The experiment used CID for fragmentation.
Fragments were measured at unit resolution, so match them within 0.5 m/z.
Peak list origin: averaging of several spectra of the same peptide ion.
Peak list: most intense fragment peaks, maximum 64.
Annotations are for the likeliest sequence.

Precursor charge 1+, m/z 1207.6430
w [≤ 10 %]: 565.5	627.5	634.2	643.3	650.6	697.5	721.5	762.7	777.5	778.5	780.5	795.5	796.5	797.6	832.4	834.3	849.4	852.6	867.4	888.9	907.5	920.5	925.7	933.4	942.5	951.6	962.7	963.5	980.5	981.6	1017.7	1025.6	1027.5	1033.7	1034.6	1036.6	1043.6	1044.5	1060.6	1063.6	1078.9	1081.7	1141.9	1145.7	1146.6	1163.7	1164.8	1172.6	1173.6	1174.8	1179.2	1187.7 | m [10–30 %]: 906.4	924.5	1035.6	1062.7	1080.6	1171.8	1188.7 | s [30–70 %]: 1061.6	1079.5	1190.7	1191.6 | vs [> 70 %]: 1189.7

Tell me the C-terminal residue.
K (lysine).

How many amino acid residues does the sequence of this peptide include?
Number of residues: 10.

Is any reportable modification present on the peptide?
The answer is no.

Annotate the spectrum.
1189.7 = p-H2O, 1079.5 = y(9), 1061.6 = b(9), 924.5 = b(8), 1062.7 = b(9) 13C, 1080.6 = y(9) 13C, 906.4 = b(8)-H2O, 1043.6 = b(9)-H2O, 795.5 = b(7), 907.5 = b(8)-H2O 13C, 796.5 = b(7) 13C

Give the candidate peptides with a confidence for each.
KVLSHTEEHK (almost certain, 99%)

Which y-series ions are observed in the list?
y9.

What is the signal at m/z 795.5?
Peak m/z 795.5 -> b(7): the first 7 residues (KVLSHTE), charge 1+.

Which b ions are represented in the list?
b7, b8 and b9.